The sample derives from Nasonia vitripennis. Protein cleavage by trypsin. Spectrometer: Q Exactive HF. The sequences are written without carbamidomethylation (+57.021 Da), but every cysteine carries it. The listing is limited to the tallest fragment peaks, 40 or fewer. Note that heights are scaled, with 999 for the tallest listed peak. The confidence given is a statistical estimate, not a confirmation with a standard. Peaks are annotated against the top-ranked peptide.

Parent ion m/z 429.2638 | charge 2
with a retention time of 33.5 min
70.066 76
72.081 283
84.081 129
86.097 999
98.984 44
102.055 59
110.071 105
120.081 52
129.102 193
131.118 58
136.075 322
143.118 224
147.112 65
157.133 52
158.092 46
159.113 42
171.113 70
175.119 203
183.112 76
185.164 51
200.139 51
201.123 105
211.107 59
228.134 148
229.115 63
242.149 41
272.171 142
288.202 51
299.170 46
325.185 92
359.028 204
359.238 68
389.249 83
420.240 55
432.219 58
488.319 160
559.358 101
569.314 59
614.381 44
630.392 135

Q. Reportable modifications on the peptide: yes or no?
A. No, none.

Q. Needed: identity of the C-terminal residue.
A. The residue is arginine (R).

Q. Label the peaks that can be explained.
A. 175.119 [y1]; 288.202 [y2]; 389.249 [y3]; 488.319 [y4]; 559.358 [y5]; 630.392 [y6]; 228.134 [b2]; 299.170 [b3]; 158.092 [y1-17]; 211.107 [b2-17]; 200.139 [a2]; 143.118 [int. AV-28]; 171.113 [int. AV]; 183.112 [int. VT-18]; 201.123 [int. VT]; 242.149 [int. AAV]; 72.081 [Imm-V]; 86.097 [Imm-L/I]

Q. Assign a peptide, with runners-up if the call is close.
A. LNAAVTIR
Estimated probability: 99%

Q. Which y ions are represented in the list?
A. y1, y2, y3, y4, y5 and y6.

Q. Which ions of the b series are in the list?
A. b2 and b3.